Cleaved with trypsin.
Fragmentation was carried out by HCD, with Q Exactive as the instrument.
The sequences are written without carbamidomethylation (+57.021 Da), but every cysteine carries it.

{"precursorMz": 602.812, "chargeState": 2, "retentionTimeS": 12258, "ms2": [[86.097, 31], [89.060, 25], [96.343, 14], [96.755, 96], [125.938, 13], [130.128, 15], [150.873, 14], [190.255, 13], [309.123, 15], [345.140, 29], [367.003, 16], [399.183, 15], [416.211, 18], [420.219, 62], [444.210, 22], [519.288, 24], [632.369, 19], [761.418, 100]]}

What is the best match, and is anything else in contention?
[Acetyl]-STNVELVSSAR
Confidence: 99%

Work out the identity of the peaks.
86.097,L/I immonium
345.140,b3
416.211,a4
420.219,y4
444.210,b4
519.288,y5
632.369,y6
761.418,y7

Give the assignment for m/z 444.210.
m/z: 444.210 | Ion: b4 | Description: the first 4 residues (STNV), charge 1+

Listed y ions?
y4, y5, y6 and y7.